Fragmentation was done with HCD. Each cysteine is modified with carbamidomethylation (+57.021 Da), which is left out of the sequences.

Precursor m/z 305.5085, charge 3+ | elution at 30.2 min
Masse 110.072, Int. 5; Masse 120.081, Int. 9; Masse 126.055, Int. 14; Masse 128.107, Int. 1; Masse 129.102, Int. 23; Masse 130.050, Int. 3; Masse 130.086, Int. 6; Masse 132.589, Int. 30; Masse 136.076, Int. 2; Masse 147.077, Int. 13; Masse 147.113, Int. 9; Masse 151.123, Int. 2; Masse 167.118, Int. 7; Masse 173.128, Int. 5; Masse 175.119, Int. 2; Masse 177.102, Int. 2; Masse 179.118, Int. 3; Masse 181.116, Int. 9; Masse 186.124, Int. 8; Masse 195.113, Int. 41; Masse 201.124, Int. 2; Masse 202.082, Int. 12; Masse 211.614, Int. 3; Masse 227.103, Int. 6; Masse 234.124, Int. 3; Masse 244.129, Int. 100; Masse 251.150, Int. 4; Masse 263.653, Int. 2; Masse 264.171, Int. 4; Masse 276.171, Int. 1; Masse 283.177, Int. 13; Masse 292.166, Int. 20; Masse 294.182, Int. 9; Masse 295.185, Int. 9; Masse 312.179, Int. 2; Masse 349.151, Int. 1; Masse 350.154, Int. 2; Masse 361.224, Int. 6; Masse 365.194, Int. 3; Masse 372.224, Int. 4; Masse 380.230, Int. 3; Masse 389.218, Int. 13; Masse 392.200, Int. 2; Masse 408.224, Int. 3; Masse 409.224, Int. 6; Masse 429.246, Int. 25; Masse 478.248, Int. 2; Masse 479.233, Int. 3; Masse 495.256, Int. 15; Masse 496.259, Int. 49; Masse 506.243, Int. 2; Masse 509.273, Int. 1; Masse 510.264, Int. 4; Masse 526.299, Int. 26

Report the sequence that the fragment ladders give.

Charge 3+ and m/z 305.5085 put the neutral mass of the precursor at 913.504 Da.

For the y series, read from the C-terminus and start from water plus a proton (19.018):
y1 147.077: +128.059 = Q
y2 244.129: +97.052 = P
y3 372.224: +128.095 = K
y4 429.246: +57.022 = G
y5 526.299: +97.053 = P
Step from the final y ion to the whole peptide (MH+): 388.21 = an unassigned stretch

b ions: N-terminus first, starting mass one proton (1.007):
b2 195.113: +194.106 = a mass that would fit P + P
b3 292.166: +97.053 = P
b4 389.218: +97.052 = P

Sequence with mass gaps: [gap 194.106]PPPGKPQ.

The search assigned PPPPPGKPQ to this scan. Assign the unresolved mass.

PP accounts for the 194.106 gap (calc. 194.106).
Whole peptide: calculated 913.502 Da, measured 913.504.

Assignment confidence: secure, 99%
Explained peaks:
- 130.050: y_1-NH3
- 147.077: y_1
- 167.118: a_2
- 177.102: b_2-H2O
- 186.124: int(GK)
- 195.113: b_2
- 227.103: y_2-NH3
- 244.129: y_2
- 263.653: y_5++
- 264.171: a_3
- 283.177: int(PGK)
- 292.166: b_3
- 312.179: y_6++
- 361.224: a_4
- 372.224: y_3
- 380.230: int(PPGK)
- 389.218: b_4
- 429.246: y_4
- 509.273: y_5-NH3
- 526.299: y_5